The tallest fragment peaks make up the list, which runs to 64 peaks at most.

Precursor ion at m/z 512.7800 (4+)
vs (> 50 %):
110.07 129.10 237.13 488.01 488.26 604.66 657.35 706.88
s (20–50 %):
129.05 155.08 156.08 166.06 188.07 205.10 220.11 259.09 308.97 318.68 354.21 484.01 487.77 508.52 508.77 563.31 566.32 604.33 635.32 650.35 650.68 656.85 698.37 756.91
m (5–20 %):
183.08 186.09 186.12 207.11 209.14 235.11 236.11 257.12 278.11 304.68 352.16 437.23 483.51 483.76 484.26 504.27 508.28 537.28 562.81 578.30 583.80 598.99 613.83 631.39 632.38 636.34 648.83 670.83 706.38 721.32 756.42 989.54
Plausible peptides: {"VHDGKVVSTHEQVLRTKN(deam)": "80%", "VHDGKVVSTHEQ(deam)VLRTKN": "5%"}
The doubt is over which residue is modified.
Measured neutral mass: 2047.091 Da
Annotation (best match): 632.38 y5, 563.31 y9^2, 613.83 y10^2 +T, 657.35 y11^2 +S, 706.88 y12^2 +V, 756.42 y13^2 +V, 566.32 y15^3 +GK, 604.66 y16^3 +D, 650.35 y17^3 +H, 488.01 y17^4, 237.13 b2 +VH, 352.16 b3 +D, 205.10 b4^2 +G, 537.28 b5 +K, 636.34 b6 +V, 318.68 b6^2, 648.83 y11-NH3^2, 698.37 y12-NH3^2, 209.14 a2, 508.28 precursor-H2O^4, 508.52 precursor-NH3^4, 110.07 H immonium, 488.26 y17^4 13C, 508.77 precursor-NH3^4 13C, 650.68 y17^3 13C, 756.91 y13^2 13C

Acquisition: Biological source: Homo sapiens. These are HCD spectra.